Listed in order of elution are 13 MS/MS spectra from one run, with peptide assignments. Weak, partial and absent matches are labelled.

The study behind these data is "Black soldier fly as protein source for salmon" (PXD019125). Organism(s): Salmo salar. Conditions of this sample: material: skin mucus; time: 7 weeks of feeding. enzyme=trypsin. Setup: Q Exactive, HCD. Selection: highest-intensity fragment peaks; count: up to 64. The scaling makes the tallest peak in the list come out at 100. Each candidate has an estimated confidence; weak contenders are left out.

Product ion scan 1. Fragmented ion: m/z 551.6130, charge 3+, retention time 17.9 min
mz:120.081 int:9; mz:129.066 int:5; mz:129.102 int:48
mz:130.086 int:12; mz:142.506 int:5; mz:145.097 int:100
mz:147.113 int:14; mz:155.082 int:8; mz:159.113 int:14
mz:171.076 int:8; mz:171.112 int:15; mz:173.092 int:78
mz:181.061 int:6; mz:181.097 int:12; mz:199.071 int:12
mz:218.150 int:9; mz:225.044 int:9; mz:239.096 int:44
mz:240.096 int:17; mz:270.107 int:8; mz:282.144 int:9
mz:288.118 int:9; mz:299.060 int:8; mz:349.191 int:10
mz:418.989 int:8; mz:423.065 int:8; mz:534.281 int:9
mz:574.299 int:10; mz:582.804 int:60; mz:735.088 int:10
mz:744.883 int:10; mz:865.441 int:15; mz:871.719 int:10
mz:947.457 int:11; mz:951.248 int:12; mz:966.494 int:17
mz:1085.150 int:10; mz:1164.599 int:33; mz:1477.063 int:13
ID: TAESVPTTSSKVDMAK at M+1
Probability correct: 0.99
Lower-ranked matches: none found
Theoretical neutral mass: 1650.8135 Da; Residues the ladder does not order: T1-A2, E3-V5, S9-K11, V12-D13
Peak labels:
  129.102 y1-H2O
  130.086 y1-NH3
  145.097 a2
  147.113 y1
  155.082 b2-H2O
  173.092 b2
  218.150 y2
  270.107 internal-AES-H2O
  282.144 y5^2+
  288.118 internal-AES
  349.191 y3
  534.281 y10^2+
  582.804 y11^2+
  865.441 y8
  966.494 y9
  1164.599 y11

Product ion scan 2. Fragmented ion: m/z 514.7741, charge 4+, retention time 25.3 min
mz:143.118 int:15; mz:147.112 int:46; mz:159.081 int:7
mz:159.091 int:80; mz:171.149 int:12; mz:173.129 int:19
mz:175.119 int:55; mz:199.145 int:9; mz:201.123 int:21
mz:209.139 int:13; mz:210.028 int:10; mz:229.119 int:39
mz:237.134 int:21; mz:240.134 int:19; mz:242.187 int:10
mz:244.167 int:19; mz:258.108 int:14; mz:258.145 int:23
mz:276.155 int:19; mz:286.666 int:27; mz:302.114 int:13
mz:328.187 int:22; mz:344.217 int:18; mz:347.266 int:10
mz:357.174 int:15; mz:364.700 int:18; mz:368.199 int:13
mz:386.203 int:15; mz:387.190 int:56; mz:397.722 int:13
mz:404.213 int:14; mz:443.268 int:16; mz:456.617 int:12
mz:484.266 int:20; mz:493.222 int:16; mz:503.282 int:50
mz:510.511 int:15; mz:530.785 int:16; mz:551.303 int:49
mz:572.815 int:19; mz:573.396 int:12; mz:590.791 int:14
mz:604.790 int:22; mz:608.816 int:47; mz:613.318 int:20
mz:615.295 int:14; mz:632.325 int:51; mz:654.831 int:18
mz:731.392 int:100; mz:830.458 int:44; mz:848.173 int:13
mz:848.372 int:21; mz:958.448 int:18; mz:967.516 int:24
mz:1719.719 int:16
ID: KIKGC(+57.02)WDSIHVVEVQEK at M+1
Probability correct: 0.99
Lower-ranked matches: none found
Theoretical neutral mass: 2054.0619 Da; Residues the ladder does not order: K1-I2, K3-I9
Peak labels:
  147.112 y1
  159.091 imm(W)
  171.149 internal-VV-CO
  173.129 internal-SI-CO
  199.145 internal-VV
  201.123 internal-SI
  209.139 internal-HV-CO
  229.119 internal-VE
  237.134 internal-HV
  242.187 b2
  258.108 internal-QE
  258.145 y2-H2O
  276.155 y2
  302.114 internal-WD
  328.187 internal-VVE
  357.174 internal-EVQ
  386.203 y3-H2O
  387.190 y3-NH3
  404.213 y3
  484.266 y8^2+
  503.282 y4
  604.790 b10-NH3^2+
  613.318 b10^2+
  615.295 y5-NH3
  632.325 y5
  731.392 y6
  830.458 y7
  958.448 b8-NH3
  967.516 y8

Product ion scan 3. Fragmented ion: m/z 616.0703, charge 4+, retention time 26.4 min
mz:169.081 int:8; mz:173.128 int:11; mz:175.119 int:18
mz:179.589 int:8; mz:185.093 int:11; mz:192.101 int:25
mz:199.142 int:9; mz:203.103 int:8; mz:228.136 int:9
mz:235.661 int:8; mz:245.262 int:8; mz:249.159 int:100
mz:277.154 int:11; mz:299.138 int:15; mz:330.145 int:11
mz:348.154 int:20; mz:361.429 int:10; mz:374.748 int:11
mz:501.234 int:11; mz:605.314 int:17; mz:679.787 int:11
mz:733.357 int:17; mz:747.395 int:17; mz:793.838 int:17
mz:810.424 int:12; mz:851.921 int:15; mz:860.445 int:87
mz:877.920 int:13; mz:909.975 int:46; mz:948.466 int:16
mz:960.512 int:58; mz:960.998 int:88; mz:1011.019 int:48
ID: LYYTTVTASREVKSQQAEVMR at M+1
Probability correct: 0.90
Lower-ranked matches: none found
Theoretical neutral mass: 2459.2479 Da; Residues the ladder does not order: L1-Y2, T7-K13, S14-Q15, A17-M20
Peak labels:
  175.119 y1
  185.093 internal-TT-H2O
  203.103 internal-TT
  249.159 a2
  277.154 b2
  605.314 y5
  733.357 y6
  851.921 y15-NH3^2+
  860.445 y15^2+
  909.975 y16^2+
  948.466 y8
  960.512 y17^2+
  1011.019 y18^2+

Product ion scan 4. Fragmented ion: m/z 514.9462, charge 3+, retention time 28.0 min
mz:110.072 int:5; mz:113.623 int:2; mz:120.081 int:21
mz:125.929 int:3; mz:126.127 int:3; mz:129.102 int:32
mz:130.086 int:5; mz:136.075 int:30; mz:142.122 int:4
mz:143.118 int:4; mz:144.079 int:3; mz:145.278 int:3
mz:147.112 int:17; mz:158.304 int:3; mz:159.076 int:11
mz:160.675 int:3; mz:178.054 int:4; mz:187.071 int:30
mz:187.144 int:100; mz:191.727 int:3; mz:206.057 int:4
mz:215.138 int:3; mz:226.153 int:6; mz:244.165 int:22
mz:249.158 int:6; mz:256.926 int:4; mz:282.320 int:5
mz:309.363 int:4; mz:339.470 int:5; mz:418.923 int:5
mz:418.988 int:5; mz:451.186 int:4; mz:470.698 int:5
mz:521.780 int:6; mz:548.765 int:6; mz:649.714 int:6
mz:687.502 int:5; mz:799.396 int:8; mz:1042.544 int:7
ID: TIGEVSATYKFTPK at M+1
Probability correct: 0.75
Lower-ranked matches: none found
Peak labels:
  120.081 imm(F)
  129.102 y1-H2O
  130.086 y1-NH3
  136.075 imm(Y)
  147.112 y1
  159.076 internal-SA
  187.071 internal-GE
  187.144 a2
  215.138 b2
  226.153 y2-H2O
  244.165 y2
  521.780 y9^2+
  1042.544 y9

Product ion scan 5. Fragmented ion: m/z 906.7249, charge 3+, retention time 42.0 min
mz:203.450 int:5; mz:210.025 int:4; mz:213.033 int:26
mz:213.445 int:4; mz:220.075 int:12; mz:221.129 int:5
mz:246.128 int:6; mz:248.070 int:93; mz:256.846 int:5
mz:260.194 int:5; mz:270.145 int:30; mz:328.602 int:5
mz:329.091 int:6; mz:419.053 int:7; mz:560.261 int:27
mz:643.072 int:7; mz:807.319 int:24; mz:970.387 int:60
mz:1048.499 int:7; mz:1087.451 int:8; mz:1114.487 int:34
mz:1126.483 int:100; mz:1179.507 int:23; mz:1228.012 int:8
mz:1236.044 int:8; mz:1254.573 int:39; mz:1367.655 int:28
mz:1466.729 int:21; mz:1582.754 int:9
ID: SC(+57.02)IEGC(+57.02)WDQDVLKGVYSC(+57.02)PQC(+57.02)R at M+1
Probability correct: 0.90
Lower-ranked matches: none found
Theoretical neutral mass: 2716.1502 Da; Residues the ladder does not order: S1-C2, I3-E4, G5-D10, G14-V15, S17-C18, P19-R22
Peak labels:
  220.075 a2
  248.070 b2
  560.261 y4
  807.319 y6
  970.387 y7
  1114.487 y18^2+
  1126.483 y9
  1254.573 y10
  1367.655 y11
  1466.729 y12

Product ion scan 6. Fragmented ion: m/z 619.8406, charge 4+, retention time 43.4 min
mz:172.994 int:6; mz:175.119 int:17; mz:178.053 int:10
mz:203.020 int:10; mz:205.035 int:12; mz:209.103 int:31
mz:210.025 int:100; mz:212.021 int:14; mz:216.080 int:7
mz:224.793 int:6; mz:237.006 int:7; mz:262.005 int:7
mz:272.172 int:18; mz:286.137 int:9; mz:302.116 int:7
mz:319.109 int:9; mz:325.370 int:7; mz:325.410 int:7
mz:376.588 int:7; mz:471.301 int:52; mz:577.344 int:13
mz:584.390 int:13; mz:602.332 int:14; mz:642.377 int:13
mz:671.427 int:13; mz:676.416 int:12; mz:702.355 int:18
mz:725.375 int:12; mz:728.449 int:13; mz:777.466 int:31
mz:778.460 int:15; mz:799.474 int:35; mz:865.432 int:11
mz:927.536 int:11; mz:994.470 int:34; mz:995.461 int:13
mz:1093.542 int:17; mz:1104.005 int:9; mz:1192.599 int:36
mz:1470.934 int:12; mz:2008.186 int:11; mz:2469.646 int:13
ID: VSRDMLYEVVKEVQAGSLAKPR at M+1
Probability correct: 0.99
Lower-ranked matches: none found
Theoretical neutral mass: 2474.3315 Da; Residues the ladder does not order: V1-L6, K11-E12, A19-K20
Peak labels:
  175.119 y1
  272.172 y2
  286.137 b5-H2O^2+
  471.301 y4
  584.390 y5
  642.377 y12^2+
  671.427 y6
  702.355 b6
  725.375 b12^2+
  728.449 y7
  799.474 y8
  865.432 b7
  927.536 y9
  994.470 b8
  1093.542 b9
  1192.599 b10

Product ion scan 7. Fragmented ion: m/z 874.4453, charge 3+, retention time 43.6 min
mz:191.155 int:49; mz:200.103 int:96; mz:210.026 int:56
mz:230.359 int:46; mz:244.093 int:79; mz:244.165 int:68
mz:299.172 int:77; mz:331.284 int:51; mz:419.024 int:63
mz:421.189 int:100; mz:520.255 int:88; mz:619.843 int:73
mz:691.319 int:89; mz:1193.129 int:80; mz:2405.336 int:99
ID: QAVDQYLAAIEQAKQQGGTVVC(+57.02)GGK at M+2
Probability correct: 0.60
Lower-ranked matches: none found
Peak labels:
  200.103 b2
  299.172 b3
  421.189 y4
  520.255 y5

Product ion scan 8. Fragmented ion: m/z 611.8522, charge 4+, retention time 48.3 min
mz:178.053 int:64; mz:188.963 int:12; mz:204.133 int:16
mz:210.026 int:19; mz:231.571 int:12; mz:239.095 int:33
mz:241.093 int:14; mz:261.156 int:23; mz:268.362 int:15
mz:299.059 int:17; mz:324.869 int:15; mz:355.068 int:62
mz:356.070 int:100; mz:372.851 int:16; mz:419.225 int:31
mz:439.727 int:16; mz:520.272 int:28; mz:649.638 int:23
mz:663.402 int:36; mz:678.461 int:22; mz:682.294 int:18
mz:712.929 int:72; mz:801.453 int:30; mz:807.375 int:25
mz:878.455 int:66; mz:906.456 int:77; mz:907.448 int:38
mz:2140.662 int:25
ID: MFLRGDSVIVVLRNPLITGTGGK at M+1
Probability correct: 0.90
Lower-ranked matches: none found
Theoretical neutral mass: 2442.3781 Da; Residues the ladder does not order: M1-S7, V11-I17, G19-T20, G22-K23
Peak labels:
  204.133 y2
  261.156 y3
  419.225 y5
  520.272 y6
  663.402 y13^2+
  712.929 y14^2+
  807.375 b7
  878.455 a8
  906.456 b8

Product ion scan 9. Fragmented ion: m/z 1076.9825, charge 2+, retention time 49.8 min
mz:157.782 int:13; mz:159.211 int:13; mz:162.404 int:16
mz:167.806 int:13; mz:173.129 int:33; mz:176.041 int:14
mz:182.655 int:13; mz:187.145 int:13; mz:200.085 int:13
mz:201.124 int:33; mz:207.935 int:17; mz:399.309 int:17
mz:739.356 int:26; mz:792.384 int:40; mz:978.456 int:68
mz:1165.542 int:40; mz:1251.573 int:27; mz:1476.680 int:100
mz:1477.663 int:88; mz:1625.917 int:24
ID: SLVTDC(+57.02)PQSWADC(+57.02)VTWAR at M+1
Probability correct: 0.90
Lower-ranked matches: none found
Theoretical neutral mass: 2150.9514 Da; Residues the ladder does not order: S1-L2, V3-C6, P7-Q8, S9-W10, A11-D12, C13-R18
Peak labels:
  173.129 a2
  201.124 b2
  792.384 y6
  978.456 y8
  1251.573 y10
  1476.680 y12

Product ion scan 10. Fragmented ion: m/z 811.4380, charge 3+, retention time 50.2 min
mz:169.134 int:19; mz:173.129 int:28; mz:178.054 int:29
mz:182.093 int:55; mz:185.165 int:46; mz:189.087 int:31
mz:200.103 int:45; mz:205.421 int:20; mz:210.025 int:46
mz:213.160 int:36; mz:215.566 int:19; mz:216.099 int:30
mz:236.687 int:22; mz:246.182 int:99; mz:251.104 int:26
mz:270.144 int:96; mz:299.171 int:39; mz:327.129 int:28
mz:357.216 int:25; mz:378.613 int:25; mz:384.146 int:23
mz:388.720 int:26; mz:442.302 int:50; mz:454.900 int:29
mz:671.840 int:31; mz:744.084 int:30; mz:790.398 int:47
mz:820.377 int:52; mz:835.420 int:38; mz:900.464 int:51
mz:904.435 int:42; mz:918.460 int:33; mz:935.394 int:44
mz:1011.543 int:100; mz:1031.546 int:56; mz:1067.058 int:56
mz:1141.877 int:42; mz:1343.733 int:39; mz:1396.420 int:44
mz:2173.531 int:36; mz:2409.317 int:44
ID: QAVIVLNC(+57.02)VGPYRFWGEPVVK at M+1
Probability correct: 0.90
Lower-ranked matches: none found
Theoretical neutral mass: 2430.2882 Da; Residues the ladder does not order: Q1-A2, I4-L6, N7-E17, V20-K21
Peak labels:
  173.129 y3^2+
  182.093 b2-H2O
  200.103 b2
  246.182 y2
  299.171 b3
  442.302 y4
  904.435 y15^2+
  1067.058 y18^2+

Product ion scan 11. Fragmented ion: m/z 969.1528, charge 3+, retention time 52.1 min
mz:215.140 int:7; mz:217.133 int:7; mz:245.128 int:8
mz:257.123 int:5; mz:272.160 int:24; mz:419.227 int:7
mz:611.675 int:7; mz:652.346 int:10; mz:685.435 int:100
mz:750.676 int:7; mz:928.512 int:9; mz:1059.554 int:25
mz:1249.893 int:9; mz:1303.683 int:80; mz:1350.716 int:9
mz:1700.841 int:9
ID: SALFYSNEVQQYAVPFMGADPSVVKR at M+2
Probability correct: 0.60
Lower-ranked matches: none found
Peak labels:
  217.133 internal-PF-CO
  245.128 internal-PF
  257.123 internal-QQ
  272.160 b3
  419.227 b4
  652.346 y12^2+
  685.435 y6
  928.512 y9
  1059.554 y10
  1303.683 y12

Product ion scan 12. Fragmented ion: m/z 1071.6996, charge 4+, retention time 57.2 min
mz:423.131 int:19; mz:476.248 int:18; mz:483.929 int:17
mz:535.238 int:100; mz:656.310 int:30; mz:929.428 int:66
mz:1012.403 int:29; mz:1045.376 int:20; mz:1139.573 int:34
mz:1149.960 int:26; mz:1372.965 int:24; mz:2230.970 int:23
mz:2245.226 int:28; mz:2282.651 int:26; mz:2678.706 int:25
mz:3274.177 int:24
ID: WRTPDIC(+57.02)PLFC(+57.02)DFYNPIGEC(+57.02)EWHYN(+0.98)PC(+57.02)GYPC(+57.02)MK
Probability correct: 0.35
Lower-ranked matches: WRTPDIC(+57.02)PLFC(+57.02)DFYNPIGEC(+57.02)EWHYNPC(+57.02)GYPC(+57.02)MK at M+1 (prob. 0.20)
Peak labels (top candidate):
  423.131 internal-FC(+57.02)D
  535.238 y4
  656.310 b5
  929.428 b7
  1012.403 y8
  1139.573 b9
  1149.960 y18^2+

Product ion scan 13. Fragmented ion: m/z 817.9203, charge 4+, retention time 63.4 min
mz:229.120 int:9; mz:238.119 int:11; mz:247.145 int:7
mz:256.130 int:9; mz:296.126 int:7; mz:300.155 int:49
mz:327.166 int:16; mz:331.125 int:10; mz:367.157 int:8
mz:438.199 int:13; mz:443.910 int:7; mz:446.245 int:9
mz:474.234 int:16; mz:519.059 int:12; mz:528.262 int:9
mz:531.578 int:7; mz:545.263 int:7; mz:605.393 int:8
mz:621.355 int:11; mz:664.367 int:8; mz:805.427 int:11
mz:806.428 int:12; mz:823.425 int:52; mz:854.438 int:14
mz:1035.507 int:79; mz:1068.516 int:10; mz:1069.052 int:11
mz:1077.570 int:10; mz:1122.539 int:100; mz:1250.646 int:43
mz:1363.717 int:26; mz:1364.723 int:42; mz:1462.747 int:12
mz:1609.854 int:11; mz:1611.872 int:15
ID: AVEVEPSAAFLNTNDVFVLKSPDAMFLWR at M+2
Probability correct: 0.85
Lower-ranked matches: none found
Theoretical neutral mass: 3265.6482 Da; Residues the ladder does not order: A1-E3, V4-E5, P6-V16, F17-V18, P22-D23, A24-M25, F26-R29
Peak labels:
  229.120 internal-VE
  238.119 internal-PSA-H2O
  247.145 internal-VF
  256.130 internal-PSA
  300.155 b3
  327.166 internal-PSAA
  331.125 internal-TND
  474.234 internal-PSAAF
  528.262 b5
  621.355 y4
  805.427 y13^2+
  823.425 y6
  1035.507 y8
  1068.516 y18-NH3^2+
  1122.539 y9
  1250.646 y10
  1363.717 y11
  1364.723 y11 M+1
  1609.854 y13